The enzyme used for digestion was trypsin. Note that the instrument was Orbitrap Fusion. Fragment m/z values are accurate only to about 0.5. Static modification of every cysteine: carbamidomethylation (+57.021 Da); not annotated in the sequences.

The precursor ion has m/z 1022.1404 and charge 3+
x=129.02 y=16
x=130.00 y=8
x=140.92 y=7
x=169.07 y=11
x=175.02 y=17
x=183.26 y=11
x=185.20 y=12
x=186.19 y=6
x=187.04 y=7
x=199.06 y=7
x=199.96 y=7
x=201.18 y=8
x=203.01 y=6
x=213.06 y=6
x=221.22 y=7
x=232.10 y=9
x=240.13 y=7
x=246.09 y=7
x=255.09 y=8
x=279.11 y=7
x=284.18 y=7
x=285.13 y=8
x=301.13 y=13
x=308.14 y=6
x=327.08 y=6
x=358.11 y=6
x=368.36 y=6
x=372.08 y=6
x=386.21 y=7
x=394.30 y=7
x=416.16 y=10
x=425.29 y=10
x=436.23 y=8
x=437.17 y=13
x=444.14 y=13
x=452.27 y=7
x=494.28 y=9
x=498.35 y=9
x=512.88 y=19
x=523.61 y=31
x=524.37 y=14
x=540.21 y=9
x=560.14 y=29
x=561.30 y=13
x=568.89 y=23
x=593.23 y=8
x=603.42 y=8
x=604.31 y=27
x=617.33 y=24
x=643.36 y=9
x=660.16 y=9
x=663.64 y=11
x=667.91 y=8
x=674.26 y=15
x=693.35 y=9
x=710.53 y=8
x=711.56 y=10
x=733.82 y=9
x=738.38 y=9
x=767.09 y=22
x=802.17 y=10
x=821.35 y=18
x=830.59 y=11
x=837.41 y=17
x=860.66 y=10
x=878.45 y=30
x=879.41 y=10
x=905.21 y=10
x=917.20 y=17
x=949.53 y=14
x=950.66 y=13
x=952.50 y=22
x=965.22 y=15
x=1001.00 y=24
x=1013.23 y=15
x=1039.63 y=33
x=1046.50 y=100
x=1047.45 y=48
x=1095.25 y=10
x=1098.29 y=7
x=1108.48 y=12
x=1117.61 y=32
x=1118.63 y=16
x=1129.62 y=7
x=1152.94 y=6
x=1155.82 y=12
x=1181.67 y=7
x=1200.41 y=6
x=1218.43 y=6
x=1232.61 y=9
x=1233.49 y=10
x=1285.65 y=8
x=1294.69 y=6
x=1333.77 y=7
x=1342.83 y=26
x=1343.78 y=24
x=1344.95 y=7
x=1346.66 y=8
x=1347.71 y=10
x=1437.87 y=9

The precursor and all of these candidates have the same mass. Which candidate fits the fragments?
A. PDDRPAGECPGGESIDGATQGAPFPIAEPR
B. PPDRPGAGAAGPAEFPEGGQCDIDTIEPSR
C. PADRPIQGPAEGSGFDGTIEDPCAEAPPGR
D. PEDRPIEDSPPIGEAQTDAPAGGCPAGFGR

D.

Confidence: 0.99
Identified fragments:
175.02,y1
199.06,a2
232.10,y2
436.23,y4
498.35,b4
523.61,y11^2+
568.89,b10^2+
604.31,y6
767.09,y16^2+ or b14^2+
821.35,y8
837.41,b7
878.45,y9
879.41,y9 M+1
917.20,b17^2+
949.53,y10
952.50,b8
965.22,y20^2+
1001.00,b19-H2O^2+
1039.63,b9
1046.50,y11
1047.45,y11 M+1
1117.61,y12
1118.63,y12 M+1
1232.61,y13
1233.49,b11
1346.66,b12